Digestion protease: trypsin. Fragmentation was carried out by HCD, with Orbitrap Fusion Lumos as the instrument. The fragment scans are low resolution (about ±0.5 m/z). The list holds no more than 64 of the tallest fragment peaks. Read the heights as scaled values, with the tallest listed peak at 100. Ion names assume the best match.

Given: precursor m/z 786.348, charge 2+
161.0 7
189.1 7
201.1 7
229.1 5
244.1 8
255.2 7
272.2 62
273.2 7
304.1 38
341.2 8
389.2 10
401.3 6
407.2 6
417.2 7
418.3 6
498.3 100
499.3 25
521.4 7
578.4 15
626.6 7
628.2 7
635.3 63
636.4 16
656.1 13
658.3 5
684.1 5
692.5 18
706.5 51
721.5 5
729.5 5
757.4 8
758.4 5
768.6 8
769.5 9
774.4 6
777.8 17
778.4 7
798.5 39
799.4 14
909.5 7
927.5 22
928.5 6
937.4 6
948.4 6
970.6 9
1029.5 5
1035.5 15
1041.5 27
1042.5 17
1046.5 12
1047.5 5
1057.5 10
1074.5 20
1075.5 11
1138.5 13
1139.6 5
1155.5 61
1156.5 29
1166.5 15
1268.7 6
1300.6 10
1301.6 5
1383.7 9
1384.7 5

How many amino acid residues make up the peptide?
It contains 13 residues.

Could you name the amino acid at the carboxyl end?
Arginine, symbol R.

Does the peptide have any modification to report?
Negative.

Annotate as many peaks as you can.
161.0 a2; 189.1 b2; 255.2 y2-NH3; 272.2 y2; 304.1 b3; 389.2 a4; 401.3 y3; 417.2 b4; 498.3 y4; 499.3 y4 isotope; 521.4 y8 2+; 578.4 y9 2+; 628.2 b6-NH3; 635.3 y5; 636.4 y5 isotope; 692.5 y11 2+; 774.4 b7; 798.5 y6; 799.4 y6 isotope; 927.5 y7; 928.5 y7 isotope; 937.4 b8; 1041.5 y8; 1042.5 y8 isotope; 1046.5 a9; 1057.5 b9-NH3; 1074.5 b9; 1075.5 b9 isotope; 1138.5 y9-NH3; 1139.6 y9-NH3 isotope; 1155.5 y9; 1156.5 y9 isotope; 1268.7 y10; 1300.6 b11; 1301.6 b11 isotope; 1383.7 y11; 1384.7 y11 isotope

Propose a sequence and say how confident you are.
GMDINNEYHPEPR
Confidence: 99%

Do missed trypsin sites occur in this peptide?
Missed sites: 0.

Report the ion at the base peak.
What appears at m/z 498.3 is y4, namely the last 4 residues (PEPR), charge 1+.